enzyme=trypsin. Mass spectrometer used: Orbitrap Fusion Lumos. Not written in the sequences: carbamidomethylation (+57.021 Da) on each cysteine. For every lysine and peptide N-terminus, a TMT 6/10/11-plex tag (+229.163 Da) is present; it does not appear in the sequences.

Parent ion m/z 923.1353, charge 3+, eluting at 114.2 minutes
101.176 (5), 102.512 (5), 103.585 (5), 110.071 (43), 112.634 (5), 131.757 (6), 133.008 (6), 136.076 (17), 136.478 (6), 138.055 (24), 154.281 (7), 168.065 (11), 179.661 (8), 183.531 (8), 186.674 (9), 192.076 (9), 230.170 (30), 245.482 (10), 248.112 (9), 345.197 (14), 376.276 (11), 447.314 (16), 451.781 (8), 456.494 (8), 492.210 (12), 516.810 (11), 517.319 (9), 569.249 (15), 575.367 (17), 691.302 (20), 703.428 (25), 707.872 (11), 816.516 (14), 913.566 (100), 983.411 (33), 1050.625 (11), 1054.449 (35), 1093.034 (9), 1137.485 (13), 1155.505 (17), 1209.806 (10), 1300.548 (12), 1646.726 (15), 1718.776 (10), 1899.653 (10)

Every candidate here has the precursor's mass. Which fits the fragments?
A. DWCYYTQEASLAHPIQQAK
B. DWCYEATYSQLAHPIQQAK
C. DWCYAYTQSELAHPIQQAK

Which one? B, DWCYEATYSQLAHPIQQAK. Matched b and y ions by option: 10 for A, 13 for B and 10 for C.

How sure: 99%
Ion assignments: y1 376.276 | y2 447.314 | y3 575.367 | y4 703.428 | y5 816.516 | y6 913.566 | y7 1050.625 | b1 345.197 | b3 691.302 | b5 983.411 | b6 1054.449 | b7 1155.505 | b11 1646.726 | b7-H2O 1137.485 | b8-H2O 1300.548 | imm(H) 110.071 | imm(Y) 136.076 | cleaved tag 230.170